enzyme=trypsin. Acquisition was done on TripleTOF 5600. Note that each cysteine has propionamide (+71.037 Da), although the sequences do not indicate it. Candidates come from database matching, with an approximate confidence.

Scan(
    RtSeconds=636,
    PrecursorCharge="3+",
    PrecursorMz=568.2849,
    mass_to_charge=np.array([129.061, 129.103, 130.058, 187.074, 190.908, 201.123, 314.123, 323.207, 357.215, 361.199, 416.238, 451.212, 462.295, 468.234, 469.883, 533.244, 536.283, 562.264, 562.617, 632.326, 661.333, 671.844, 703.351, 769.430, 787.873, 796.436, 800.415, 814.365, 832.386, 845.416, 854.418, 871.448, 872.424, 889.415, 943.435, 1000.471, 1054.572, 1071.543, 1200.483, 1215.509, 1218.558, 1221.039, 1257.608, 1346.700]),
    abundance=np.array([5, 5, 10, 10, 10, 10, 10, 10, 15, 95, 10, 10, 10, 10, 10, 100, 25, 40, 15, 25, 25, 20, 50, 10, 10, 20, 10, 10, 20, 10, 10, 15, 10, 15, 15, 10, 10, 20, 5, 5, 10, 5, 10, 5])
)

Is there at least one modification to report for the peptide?
Negative.

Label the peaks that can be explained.
361.199 [y2], 533.244 [y4], 632.326 [y5], 703.351 [y6], 832.386 [y7], 889.415 [y8], 1218.558 [y11], 787.873 [y14²⁺], 357.215 [b3], 871.448 [b8], 1071.543 [b10], 943.435 [y9-NH3], 796.436 [b7-H2O], 854.418 [b8-NH3], 562.617 [precursor-NH3³⁺]

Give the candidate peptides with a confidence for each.
KEVKEEAGEAVGDWR
Reliability: 0.99

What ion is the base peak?
m/z: 533.244 | Ion: y4 | Description: the last 4 residues (GDWR), charge 1+

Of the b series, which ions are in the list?
b3, b8 and b10.